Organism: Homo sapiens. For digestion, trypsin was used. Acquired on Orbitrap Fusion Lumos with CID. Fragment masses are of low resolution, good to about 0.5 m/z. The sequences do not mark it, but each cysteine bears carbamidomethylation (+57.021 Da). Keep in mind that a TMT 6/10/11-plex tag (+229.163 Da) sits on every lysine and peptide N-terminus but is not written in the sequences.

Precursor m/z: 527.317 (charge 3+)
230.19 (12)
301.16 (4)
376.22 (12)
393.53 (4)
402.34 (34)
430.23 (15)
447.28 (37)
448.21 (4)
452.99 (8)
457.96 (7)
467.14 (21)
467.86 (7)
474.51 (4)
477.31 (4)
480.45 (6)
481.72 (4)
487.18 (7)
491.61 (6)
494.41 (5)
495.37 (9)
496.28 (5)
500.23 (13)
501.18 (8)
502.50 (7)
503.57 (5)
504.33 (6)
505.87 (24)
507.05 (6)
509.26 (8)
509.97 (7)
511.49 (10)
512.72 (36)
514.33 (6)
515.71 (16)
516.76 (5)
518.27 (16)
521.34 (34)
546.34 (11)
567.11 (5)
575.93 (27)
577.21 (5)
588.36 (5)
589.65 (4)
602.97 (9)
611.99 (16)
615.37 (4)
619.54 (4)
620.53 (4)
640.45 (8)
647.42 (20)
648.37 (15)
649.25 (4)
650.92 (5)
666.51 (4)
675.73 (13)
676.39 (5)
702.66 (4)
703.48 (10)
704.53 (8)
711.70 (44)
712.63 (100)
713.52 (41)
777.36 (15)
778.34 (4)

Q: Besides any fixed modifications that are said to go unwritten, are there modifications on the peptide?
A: No, there is none to report.

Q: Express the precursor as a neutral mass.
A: Take the m/z, subtract 1.00728, multiply what remains by 3, and you get 1578.929 Da.

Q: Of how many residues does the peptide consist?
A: 10 amino acid residues.

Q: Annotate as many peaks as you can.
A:
m/z 376.22: y1
m/z 447.28: y2
m/z 546.34: y3
m/z 647.42: y4
m/z 402.34: y5^2
m/z 575.93: y8^2
m/z 640.45: y9^2
m/z 301.16: b1
m/z 430.23: b2
m/z 577.21: b3
m/z 777.36: b5
m/z 518.27: b7^2
m/z 602.97: b9^2
m/z 467.14: b6^2 or y6^2
m/z 509.26: b7-17^2 or b7-18^2
m/z 521.34: precursor-18^3
m/z 448.21: y2 isotope
m/z 778.34: b5 isotope

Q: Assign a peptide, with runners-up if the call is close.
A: AEFAERTVAK (firm, 99%)

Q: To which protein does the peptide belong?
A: Tropomyosin alpha-4 chain (TPM4, P67936), residues 203 to 212.